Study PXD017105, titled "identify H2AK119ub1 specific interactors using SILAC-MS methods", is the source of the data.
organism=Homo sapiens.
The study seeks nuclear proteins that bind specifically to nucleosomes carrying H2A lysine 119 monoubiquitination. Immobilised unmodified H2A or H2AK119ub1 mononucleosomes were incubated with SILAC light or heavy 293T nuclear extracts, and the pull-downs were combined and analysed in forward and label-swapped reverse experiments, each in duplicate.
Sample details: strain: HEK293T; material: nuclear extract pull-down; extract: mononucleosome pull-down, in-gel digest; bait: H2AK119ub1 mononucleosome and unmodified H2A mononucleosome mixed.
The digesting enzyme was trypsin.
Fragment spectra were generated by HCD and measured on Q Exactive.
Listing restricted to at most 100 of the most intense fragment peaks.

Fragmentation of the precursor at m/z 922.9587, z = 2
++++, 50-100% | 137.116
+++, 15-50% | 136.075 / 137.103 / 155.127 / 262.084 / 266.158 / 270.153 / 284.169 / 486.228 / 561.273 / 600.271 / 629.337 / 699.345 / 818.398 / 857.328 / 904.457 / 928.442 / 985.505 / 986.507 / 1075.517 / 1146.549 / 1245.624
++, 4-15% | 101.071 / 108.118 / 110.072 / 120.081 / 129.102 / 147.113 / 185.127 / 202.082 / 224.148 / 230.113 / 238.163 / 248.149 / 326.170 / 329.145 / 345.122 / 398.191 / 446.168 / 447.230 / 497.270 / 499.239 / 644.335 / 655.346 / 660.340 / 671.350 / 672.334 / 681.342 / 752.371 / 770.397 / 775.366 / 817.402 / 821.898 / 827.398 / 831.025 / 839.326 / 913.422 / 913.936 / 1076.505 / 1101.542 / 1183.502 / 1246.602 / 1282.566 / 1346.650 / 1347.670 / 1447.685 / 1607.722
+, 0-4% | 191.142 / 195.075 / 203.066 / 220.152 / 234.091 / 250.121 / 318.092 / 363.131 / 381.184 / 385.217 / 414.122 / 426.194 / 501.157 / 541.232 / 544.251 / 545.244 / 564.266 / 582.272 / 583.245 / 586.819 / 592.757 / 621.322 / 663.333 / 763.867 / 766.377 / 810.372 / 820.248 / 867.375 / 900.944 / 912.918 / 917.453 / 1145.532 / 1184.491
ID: K[Label:13C(6)15N(2)]TC[Carbamidomethyl]TTVAFTQVNSEDK[Label:13C(6)15N(2)]
Conf.: 0.99
Modified residues: a heavy SILAC label on K1, carbamidomethylation on C3 and a heavy SILAC label on K16
Theoretical neutral mass: 1843.8957 Da
Matched intensity: 46%
Backbone bonds with an ion: 12 of 15
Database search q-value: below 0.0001
Measured neutral mass: 1843.903 Da
Peak labels:
m/z 155.127: y1
m/z 270.153: y2
m/z 486.228: y4
m/z 600.271: y5
m/z 827.398: y7
m/z 928.442: y8
m/z 1075.517: y9
m/z 1346.650: y12
m/z 1447.685: y13
m/z 1607.722: y14
m/z 238.163: b2
m/z 398.191: b3
m/z 499.239: b4
m/z 699.345: b6
m/z 770.397: b7
m/z 917.453: b8
m/z 1146.549: b10
m/z 1245.624: b11
m/z 137.116: y1-18
m/z 381.184: y3-18
m/z 583.245: y5-17
m/z 810.372: y7-17
m/z 220.152: b2-18
m/z 582.272: b5-18
m/z 681.342: b6-18
m/z 752.371: b7-18
m/z 671.350: b12-18^2
m/z 913.936: p-18^2
m/z 345.122: int TC[Carbamidomethyl]T-18
m/z 363.131: int TC[Carbamidomethyl]T
m/z 101.071: imm Q
m/z 120.081: imm F